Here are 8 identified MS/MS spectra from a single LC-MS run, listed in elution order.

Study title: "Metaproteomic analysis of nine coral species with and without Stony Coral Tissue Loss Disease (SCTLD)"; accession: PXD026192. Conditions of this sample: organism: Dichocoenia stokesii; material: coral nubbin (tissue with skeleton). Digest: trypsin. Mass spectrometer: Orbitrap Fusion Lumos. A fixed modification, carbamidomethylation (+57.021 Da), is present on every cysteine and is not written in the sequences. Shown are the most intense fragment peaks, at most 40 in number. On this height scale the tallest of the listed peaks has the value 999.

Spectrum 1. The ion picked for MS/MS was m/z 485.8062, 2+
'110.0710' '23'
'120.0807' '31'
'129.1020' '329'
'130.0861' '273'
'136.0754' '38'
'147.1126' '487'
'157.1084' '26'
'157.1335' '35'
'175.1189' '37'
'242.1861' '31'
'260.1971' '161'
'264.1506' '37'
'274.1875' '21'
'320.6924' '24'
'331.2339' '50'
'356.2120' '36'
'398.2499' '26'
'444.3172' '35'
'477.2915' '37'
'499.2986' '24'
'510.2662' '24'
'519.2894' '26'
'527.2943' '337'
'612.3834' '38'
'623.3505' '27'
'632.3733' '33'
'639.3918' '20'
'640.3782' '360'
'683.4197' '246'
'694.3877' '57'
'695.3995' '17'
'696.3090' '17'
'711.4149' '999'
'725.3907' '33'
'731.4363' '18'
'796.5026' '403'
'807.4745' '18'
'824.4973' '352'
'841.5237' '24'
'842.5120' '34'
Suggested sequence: RQIEIALK
Probability correct: 85%
Other candidates: REQLLALK, probability 15%
Another sequence also explains some of the peaks.
Monoisotopic mass: 969.5971 Da; Mass error: +0.8 ppm; Explained intensity: 91%
Fragment annotation, assuming the first: {"y1-H2O": 129.1020, "y1-NH3": 130.0861, "y1": 147.1126, "y2-H2O": 242.1861, "y2": 260.1971, "b4++": 264.1506, "b5++": 320.6924, "y3": 331.2339, "b6++": 356.2120, "b3": 398.2499, "y4": 444.3172, "prec-NH3++": 477.2915, "a4": 499.2986, "b4-NH3": 510.2662, "b4": 527.2943, "a5": 612.3834, "b5-NH3": 623.3505, "b5": 640.3782, "a6": 683.4197, "b6-NH3": 694.3877, "b6": 711.4149, "a7": 796.5026, "b7-NH3": 807.4745, "b7": 824.4973}

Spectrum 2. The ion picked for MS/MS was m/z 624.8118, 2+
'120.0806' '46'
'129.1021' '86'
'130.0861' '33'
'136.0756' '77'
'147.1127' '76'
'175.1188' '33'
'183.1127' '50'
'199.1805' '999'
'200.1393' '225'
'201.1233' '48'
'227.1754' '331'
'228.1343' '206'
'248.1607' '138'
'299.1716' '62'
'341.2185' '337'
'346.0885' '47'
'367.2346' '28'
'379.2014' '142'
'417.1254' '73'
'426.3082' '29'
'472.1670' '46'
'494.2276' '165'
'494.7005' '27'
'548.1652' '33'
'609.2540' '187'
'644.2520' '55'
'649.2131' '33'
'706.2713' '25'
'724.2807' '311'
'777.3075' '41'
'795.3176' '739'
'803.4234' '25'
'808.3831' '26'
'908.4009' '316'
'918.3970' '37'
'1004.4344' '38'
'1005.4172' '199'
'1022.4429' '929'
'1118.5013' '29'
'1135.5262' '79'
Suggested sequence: LINLADDDMTK
Probability correct: 99%
Monoisotopic mass: 1247.6068 Da; Mass error: +1.8 ppm; Explained intensity: 91%
Fragment annotation: {"y1-H2O": 129.1021, "y1-NH3": 130.0861, "y1": 147.1127, "a2": 199.1805, "IN-CO internal": 200.1393, "b2": 227.1754, "IN internal": 228.1343, "y2": 248.1607, "NLA internal": 299.1716, "b3": 341.2185, "DDD internal": 346.0885, "y3": 379.2014, "ADDD internal": 417.1254, "y4": 494.2276, "y5": 609.2540, "y6-H2O": 706.2713, "y6": 724.2807, "y7-H2O": 777.3075, "y7": 795.3176, "y8": 908.4009, "y9-H2O": 1004.4344, "y9-NH3": 1005.4172, "y9": 1022.4429, "y10-NH3": 1118.5013, "y10": 1135.5262}

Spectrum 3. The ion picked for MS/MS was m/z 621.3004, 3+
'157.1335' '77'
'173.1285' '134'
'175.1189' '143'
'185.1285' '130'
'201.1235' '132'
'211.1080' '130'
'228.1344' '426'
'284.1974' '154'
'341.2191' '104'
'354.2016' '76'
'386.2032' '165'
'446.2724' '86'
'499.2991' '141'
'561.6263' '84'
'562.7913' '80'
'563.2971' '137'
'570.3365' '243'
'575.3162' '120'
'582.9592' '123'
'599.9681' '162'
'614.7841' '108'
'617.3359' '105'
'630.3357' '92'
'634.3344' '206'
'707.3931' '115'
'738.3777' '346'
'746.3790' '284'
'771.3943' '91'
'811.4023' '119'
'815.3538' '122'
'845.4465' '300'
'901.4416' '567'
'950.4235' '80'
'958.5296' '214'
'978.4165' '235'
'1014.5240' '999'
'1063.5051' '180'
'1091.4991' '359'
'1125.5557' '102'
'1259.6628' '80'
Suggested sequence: DIRDEEGYLHALGMSR
Probability correct: 90%
Monoisotopic mass: 1860.8788 Da; Mass error: +0.3 ppm; Explained intensity: 29%
Fragment annotation: {"y1": 175.1189, "a2": 201.1235, "b2-H2O": 211.1080, "y7++": 386.2032, "y5": 563.2971, "y15+++": 582.9592, "b10++": 614.7841, "y6": 634.3344, "y7": 771.3943, "b7": 815.3538, "a8": 950.4235, "b8": 978.4165, "a9": 1063.5051, "b9": 1091.4991}

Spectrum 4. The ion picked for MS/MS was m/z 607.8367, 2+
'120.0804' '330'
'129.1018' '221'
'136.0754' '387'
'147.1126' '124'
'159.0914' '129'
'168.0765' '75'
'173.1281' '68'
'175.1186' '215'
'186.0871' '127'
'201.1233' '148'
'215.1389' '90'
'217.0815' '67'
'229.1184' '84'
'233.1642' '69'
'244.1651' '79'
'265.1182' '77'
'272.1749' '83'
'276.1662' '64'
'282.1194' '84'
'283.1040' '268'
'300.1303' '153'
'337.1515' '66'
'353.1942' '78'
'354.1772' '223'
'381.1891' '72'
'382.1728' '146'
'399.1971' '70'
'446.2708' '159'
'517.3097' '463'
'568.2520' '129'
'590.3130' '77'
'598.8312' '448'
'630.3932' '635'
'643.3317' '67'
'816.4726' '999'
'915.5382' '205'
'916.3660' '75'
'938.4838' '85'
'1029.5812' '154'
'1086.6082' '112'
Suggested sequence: QGNVWLAAVTR
Probability correct: 98%
Monoisotopic mass: 1213.6568 Da; Mass error: +1.7 ppm; Explained intensity: 68%
Fragment annotation: {"Imm-W": 159.0914, "b2-H2O": 168.0765, "VT-CO internal": 173.1281, "y1": 175.1186, "b2": 186.0871, "VT internal": 201.1233, "y2": 276.1662, "b3-H2O": 282.1194, "b3-NH3": 283.1040, "b3": 300.1303, "b4-H2O": 381.1891, "b4-NH3": 382.1728, "b4": 399.1971, "y4": 446.2708, "y5": 517.3097, "b5-NH3": 568.2520, "prec-H2O++": 598.8312, "y6": 630.3932, "y7": 816.4726, "y8": 915.5382, "y9": 1029.5812, "y10": 1086.6082}

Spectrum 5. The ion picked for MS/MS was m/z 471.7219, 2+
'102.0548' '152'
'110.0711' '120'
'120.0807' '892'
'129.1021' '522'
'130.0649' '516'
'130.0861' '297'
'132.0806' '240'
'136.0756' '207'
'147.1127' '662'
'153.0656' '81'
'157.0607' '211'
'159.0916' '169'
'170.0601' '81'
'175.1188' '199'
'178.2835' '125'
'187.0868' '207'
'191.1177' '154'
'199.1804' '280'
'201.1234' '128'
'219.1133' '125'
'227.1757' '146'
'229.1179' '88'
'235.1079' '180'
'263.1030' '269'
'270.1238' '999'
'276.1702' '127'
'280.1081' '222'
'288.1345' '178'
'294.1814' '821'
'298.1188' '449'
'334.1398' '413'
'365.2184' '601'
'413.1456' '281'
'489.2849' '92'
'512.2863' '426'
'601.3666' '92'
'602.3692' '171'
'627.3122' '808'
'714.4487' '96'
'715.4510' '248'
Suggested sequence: EWDFAFK
Probability correct: 99%
Monoisotopic mass: 941.4283 Da; Mass error: +1.0 ppm; Explained intensity: 62%
Fragment annotation: {"a1": 102.0548, "Imm-F": 120.0807, "y1-H2O": 129.1021, "y1-NH3": 130.0861, "y1": 147.1127, "Imm-W": 159.0916, "FA-CO internal": 191.1177, "FA internal": 219.1133, "DF-CO internal": 235.1079, "DF internal": 263.1030, "y2-H2O": 276.1702, "a2": 288.1345, "y2": 294.1814, "b2-H2O": 298.1188, "DFA internal": 334.1398, "y3": 365.2184, "b3-H2O": 413.1456, "y4": 512.2863, "y5": 627.3122}

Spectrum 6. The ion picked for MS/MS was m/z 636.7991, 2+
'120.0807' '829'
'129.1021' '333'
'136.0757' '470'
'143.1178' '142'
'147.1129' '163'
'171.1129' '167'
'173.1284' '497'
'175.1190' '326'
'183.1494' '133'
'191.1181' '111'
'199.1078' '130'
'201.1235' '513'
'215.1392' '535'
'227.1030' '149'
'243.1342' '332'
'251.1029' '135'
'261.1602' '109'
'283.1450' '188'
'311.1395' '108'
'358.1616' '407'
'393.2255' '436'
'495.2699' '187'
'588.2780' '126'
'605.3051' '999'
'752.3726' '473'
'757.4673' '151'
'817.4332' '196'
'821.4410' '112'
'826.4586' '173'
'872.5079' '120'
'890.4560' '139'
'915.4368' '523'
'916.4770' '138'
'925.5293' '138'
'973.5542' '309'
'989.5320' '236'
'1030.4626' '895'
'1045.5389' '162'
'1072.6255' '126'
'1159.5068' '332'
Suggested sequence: IEDYFPDFAR
Probability correct: 99%
Monoisotopic mass: 1271.5823 Da; Mass error: +1.1 ppm; Explained intensity: 59%
Fragment annotation: {"Imm-F": 120.0807, "Imm-Y": 136.0757, "y1": 175.1190, "a2": 215.1392, "b2": 243.1342, "YF-CO internal": 283.1450, "YF internal": 311.1395, "b3": 358.1616, "y3": 393.2255, "y5-NH3": 588.2780, "y5": 605.3051, "y6": 752.3726, "y7": 915.4368, "y8": 1030.4626, "y9": 1159.5068}

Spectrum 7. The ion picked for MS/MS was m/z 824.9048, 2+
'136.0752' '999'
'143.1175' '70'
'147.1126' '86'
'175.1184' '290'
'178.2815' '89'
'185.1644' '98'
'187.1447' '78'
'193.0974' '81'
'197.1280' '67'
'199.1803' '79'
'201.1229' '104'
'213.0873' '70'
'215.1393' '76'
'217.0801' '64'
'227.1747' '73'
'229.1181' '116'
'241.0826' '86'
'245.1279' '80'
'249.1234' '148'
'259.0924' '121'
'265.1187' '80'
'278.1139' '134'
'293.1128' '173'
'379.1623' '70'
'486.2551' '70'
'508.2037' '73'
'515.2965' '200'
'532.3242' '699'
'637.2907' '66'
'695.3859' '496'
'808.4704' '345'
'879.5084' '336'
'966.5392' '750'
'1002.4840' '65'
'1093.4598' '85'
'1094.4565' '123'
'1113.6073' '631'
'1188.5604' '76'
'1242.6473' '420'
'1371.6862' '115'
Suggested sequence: GGYEEFSALYPFLR
Probability correct: 99%
Monoisotopic mass: 1647.7933 Da; Mass error: +1.1 ppm; Explained intensity: 76%
Fragment annotation: {"Imm-Y": 136.0752, "y1": 175.1184, "EE-H2O internal": 241.0826, "PF internal": 245.1279, "EE internal": 259.0924, "YE-CO internal": 265.1187, "b3": 278.1139, "YE internal": 293.1128, "y4-NH3": 515.2965, "y4": 532.3242, "y5": 695.3859, "y6": 808.4704, "y7": 879.5084, "y8": 966.5392, "y9": 1113.6073, "y10": 1242.6473, "y11": 1371.6862}

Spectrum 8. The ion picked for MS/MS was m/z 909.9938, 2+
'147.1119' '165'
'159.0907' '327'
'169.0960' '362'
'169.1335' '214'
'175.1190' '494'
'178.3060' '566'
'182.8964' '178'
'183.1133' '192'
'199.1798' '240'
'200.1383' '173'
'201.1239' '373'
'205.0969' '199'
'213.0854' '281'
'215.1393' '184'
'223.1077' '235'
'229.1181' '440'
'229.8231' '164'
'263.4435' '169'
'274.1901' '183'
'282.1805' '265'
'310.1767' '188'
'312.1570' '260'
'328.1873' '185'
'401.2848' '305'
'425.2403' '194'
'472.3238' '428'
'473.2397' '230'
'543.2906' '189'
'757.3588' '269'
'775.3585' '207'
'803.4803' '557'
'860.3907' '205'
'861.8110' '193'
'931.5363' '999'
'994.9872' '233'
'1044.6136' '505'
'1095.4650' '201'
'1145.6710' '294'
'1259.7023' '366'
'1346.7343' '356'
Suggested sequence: (pyro)-QVVYSNTIQSMIAIIR
Probability correct: 99%
Monoisotopic mass: 1817.9710 Da; Mass error: +1.1 ppm; Explained intensity: 50%
Fragment annotation: {"y1": 175.1190, "a2": 183.1133, "TI internal": 215.1393, "a3": 282.1805, "b3": 310.1767, "y3": 401.2848, "y4": 472.3238, "b4": 473.2397, "b7-H2O": 757.3588, "b7": 775.3585, "y7": 803.4803, "y8": 931.5363, "y9": 1044.6136, "y10": 1145.6710, "y11": 1259.7023, "y12": 1346.7343}